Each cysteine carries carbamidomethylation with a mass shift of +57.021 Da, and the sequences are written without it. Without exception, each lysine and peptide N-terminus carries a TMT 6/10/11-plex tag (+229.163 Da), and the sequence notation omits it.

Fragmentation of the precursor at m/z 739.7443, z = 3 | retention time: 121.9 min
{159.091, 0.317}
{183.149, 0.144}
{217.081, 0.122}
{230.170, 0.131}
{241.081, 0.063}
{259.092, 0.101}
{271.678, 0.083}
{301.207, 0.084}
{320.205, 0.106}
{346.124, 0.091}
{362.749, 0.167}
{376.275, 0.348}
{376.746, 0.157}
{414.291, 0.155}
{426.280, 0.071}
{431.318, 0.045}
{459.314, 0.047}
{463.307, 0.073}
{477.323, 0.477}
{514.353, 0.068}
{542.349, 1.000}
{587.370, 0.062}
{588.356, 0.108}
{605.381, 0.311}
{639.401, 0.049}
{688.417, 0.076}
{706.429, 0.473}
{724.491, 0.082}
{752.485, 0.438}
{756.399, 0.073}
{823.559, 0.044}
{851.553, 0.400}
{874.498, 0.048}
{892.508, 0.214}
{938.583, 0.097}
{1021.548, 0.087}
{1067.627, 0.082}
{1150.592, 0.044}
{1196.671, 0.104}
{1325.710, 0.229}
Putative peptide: ALQPIVSEEEWTQTK [secure]
Modified residues: only the fixed ones | Formula: C94[13C]8H163N21[15N]2O31 | Mass error: +0.7 ppm | Explained intensity: 87% | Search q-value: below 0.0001 | Source protein: Choline/carnitine acyltransferase domain-containing protein (CRAT, A0ABI7XV32) | Location: 53-67 | Precursor neutral mass: 2216.211 Da
Identified fragments:
159.091,imm(W)
217.081,internal SE
230.170,tag ion
241.081,internal EE-H2O
259.092,internal EE
301.207,b(1)
346.124,internal SEE
376.275,y(1)
414.291,b(2)
459.314,y(2)-H2O
477.323,y(2)
514.353,a(3)
542.349,b(3)
587.370,y(3)-H2O
588.356,y(3)-NH3
605.381,y(3)
639.401,b(4)
688.417,y(4)-H2O
706.429,y(4)
724.491,a(5)
752.485,b(5)
823.559,a(6)
851.553,b(6)
874.498,y(5)-H2O
892.508,y(5)
938.583,b(7)
1021.548,y(6)
1067.627,b(8)
1150.592,y(7)
1196.671,b(9)
1325.710,b(10)

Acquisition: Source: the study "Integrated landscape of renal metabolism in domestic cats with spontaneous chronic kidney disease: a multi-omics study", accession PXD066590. The sample was taken from Felis catus. Sample details: material: kidney medulla. The enzyme used for digestion was trypsin. MS/MS acquired on Orbitrap Fusion Lumos.